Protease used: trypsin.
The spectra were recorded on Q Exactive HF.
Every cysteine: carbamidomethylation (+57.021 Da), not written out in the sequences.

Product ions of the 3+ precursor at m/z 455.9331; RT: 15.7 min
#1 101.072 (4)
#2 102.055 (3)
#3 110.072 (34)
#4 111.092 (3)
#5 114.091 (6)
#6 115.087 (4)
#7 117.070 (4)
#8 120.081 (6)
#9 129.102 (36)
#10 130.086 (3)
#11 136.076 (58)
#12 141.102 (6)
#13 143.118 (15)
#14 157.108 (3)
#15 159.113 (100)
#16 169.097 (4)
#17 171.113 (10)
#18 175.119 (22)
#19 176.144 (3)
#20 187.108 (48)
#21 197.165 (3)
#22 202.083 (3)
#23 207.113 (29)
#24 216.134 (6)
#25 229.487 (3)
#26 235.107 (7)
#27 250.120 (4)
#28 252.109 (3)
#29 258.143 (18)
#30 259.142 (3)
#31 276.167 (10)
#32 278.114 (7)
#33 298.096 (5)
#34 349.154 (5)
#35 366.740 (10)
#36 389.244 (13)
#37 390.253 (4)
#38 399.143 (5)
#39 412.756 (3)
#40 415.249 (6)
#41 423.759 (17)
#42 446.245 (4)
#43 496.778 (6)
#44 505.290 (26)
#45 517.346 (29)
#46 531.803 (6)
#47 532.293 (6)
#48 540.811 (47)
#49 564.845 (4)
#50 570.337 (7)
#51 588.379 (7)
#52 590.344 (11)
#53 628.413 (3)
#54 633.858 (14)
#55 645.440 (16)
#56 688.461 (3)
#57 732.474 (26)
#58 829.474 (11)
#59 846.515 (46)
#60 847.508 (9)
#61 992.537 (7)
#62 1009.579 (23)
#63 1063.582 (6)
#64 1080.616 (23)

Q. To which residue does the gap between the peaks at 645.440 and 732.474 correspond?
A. The match is serine (S): gap 87.034, residue mass 87.032.

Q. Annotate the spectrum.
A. y1 +R = 175.119; y2 +T = 276.167; y4 +KI = 517.346; y5 +K = 645.440; y6 +S = 732.474; y6^2 = 366.740; y7 +N = 846.515; y7^2 = 423.759; y8 +Y = 1009.579; y8^2 = 505.290; y9 +A = 1080.616; y9^2 = 540.811; y10^2 +V = 590.344; y11^2 +S = 633.858; b2 +VS = 187.108; y1-H2O = 157.108; y2-NH3 = 259.142; y5-NH3 = 628.413; y7-NH3^2 = 415.249; y8-NH3^2 = 496.778; y9-NH3 = 1063.582; y9-H2O^2 = 531.803; y9-NH3^2 = 532.293; b2-H2O = 169.097; a2 = 159.113; int(VA-CO) = 143.118; int(VA) = 171.113; int(NS) = 202.083; int(AY-CO) = 207.113; int(SK) = 216.134; int(AY) = 235.107; int(YN-CO) = 250.120; int(SVA) = 258.143; int(YN) = 278.114; Imm-Y = 136.076

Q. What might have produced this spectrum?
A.
* VSVAYNSKKITR 99%

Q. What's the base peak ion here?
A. m/z 159.113 is labelled a2, which refers to the first 2 residues (VS), charge 1+, minus CO.